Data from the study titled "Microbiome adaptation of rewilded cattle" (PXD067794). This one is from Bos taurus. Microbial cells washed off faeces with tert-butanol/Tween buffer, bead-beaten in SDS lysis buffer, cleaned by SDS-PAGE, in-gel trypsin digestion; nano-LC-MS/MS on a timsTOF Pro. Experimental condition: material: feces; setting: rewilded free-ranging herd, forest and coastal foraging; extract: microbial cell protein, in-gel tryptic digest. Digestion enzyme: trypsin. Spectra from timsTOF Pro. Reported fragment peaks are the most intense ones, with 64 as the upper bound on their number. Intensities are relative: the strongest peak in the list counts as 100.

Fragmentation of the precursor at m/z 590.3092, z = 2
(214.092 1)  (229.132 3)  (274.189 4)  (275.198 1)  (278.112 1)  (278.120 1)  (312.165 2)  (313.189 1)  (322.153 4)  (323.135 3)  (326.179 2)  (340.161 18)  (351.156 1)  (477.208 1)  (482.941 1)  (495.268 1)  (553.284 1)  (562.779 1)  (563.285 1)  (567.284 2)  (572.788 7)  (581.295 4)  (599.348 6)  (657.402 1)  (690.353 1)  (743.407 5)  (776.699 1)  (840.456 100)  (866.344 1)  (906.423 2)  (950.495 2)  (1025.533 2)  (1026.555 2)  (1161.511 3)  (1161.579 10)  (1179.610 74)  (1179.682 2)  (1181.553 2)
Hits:
#1 GPGQPGSPIDVR - 90%
Mods: none | Elemental formula: C50H82N16O17 | Theoretical neutral mass: 1178.6044 Da | Mass error: -0.5 ppm | Matched intensity: 83% | Cleavages seen: 5 of 11 | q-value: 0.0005 | Species: Bos taurus | Observed mass: 1178.604 Da
Fragment annotation:
(214.092 1) [n/a]  (229.132 3) [n/a]  (274.189 4) [y2]  (275.198 1) [n/a]  (278.112 1) [n/a]  (278.120 1) [n/a]  (312.165 2) [a4]  (313.189 1) [n/a]  (322.153 4) [b4-H2O]  (323.135 3) [b4-NH3]  (326.179 2) [n/a]  (340.161 18) [b4]  (351.156 1) [n/a]  (477.208 1) [b6-NH3]  (482.941 1) [n/a]  (495.268 1) [n/a]  (553.284 1) [y11-NH3++]  (562.779 1) [n/a]  (563.285 1) [n/a]  (567.284 2) [n/a]  (572.788 7) [n/a]  (581.295 4) [p-H2O++]  (599.348 6) [y5]  (657.402 1) [n/a]  (690.353 1) [n/a]  (743.407 5) [y7]  (776.699 1) [n/a]  (840.456 100) [y8]  (866.344 1) [n/a]  (906.423 2) [b10]  (950.495 2) [y9-H2O]  (1025.533 2) [y10]  (1026.555 2) [n/a]  (1161.511 3) [n/a]  (1161.579 10) [n/a]  (1179.610 74) [p]  (1179.682 2) [n/a]  (1181.553 2) [n/a]